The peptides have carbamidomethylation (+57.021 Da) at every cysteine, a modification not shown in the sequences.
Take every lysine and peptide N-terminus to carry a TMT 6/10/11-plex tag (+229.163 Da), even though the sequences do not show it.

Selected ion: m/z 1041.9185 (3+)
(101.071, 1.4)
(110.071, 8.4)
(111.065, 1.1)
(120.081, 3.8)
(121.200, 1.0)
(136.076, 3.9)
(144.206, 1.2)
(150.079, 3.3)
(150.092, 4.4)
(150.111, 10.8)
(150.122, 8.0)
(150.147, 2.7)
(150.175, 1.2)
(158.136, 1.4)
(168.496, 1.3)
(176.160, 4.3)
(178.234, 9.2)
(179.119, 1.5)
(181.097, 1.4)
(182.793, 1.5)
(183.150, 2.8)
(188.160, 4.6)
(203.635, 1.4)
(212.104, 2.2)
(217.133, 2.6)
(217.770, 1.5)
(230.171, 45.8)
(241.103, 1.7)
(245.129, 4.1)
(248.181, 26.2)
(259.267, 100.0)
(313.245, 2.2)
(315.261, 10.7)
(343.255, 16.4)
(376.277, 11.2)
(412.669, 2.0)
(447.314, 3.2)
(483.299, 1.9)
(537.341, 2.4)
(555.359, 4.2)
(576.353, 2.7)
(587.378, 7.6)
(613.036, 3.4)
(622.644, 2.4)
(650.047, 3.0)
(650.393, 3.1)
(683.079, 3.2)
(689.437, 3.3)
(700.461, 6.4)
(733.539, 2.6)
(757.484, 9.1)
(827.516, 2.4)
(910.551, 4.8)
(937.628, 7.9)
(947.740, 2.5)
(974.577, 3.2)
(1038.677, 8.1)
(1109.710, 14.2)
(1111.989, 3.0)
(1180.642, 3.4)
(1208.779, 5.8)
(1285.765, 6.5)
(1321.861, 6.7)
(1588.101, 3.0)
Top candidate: IPFIGPM[Oxidation]SENEDNILVATGFKK
Posterior probability: 0.99
Could also be: nothing close
Elemental formula: C134[13C]12H234N29[15N]3O40S | Calculated mass: 3122.7294 Da | Mass error: +1.4 ppm | Intensity explained: 37% | Protein's organism: Bacillus subtilis | Neutral mass: 3122.734 Da | Residues the ladder does not order: P2-F3, P6-I14, G19-F20
Peak annotations:
(101.071, 1.4) = unknown
(110.071, 8.4) = unknown
(111.065, 1.1) = unknown
(120.081, 3.8) = F immonium
(121.200, 1.0) = unknown
(136.076, 3.9) = unknown
(144.206, 1.2) = unknown
(150.079, 3.3) = unknown
(150.092, 4.4) = unknown
(150.111, 10.8) = unknown
(150.122, 8.0) = unknown
(150.147, 2.7) = unknown
(150.175, 1.2) = unknown
(158.136, 1.4) = unknown
(168.496, 1.3) = unknown
(176.160, 4.3) = unknown
(178.234, 9.2) = unknown
(179.119, 1.5) = unknown
(181.097, 1.4) = unknown
(182.793, 1.5) = unknown
(183.150, 2.8) = unknown
(188.160, 4.6) = unknown
(203.635, 1.4) = unknown
(212.104, 2.2) = unknown
(217.133, 2.6) = unknown
(217.770, 1.5) = unknown
(230.171, 45.8) = whole tag
(241.103, 1.7) = unknown
(245.129, 4.1) = unknown
(248.181, 26.2) = unknown
(259.267, 100.0) = unknown
(313.245, 2.2) = unknown
(315.261, 10.7) = a1
(343.255, 16.4) = b1
(376.277, 11.2) = y1
(412.669, 2.0) = unknown
(447.314, 3.2) = unknown
(483.299, 1.9) = unknown
(537.341, 2.4) = unknown
(555.359, 4.2) = y6²⁺
(576.353, 2.7) = unknown
(587.378, 7.6) = b3
(613.036, 3.4) = unknown
(622.644, 2.4) = unknown
(650.047, 3.0) = unknown
(650.393, 3.1) = unknown
(683.079, 3.2) = unknown
(689.437, 3.3) = unknown
(700.461, 6.4) = b4
(733.539, 2.6) = y2
(757.484, 9.1) = b5
(827.516, 2.4) = unknown
(910.551, 4.8) = unknown
(937.628, 7.9) = y4
(947.740, 2.5) = unknown
(974.577, 3.2) = unknown
(1038.677, 8.1) = y5
(1109.710, 14.2) = y6
(1111.989, 3.0) = unknown
(1180.642, 3.4) = unknown
(1208.779, 5.8) = y7
(1285.765, 6.5) = unknown
(1321.861, 6.7) = y8
(1588.101, 3.0) = unknown

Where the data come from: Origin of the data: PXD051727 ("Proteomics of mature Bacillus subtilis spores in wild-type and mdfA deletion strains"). The sample was sourced from Bacillus subtilis PY79. The sample: strain: PY79; material: mature spores; extract: high pH reversed-phase peptide fraction; fraction: 7. The proteins had been digested by trypsin. Acquisition instrument: Orbitrap Fusion.